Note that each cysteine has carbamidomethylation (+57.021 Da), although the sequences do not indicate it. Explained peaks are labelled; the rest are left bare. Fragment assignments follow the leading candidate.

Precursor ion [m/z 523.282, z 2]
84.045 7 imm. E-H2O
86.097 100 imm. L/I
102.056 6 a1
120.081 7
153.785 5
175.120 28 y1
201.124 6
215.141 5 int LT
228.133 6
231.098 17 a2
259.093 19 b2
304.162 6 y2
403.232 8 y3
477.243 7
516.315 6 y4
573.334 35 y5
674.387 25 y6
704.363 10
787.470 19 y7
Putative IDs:
* EELTGIVER | 99%
Modifications: none
Monoisotopic mass: 1044.5451 Da
Intensity explained: 88%
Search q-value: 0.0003
Order not shown by the fragments: none

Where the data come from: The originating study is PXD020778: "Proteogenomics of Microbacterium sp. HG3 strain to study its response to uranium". The sample under study is from Microbacterium sp. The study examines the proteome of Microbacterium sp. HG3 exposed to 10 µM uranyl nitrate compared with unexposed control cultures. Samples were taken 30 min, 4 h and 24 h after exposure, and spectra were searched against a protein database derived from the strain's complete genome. Enzyme: trypsin. Instrument for these spectra: Q Exactive HF.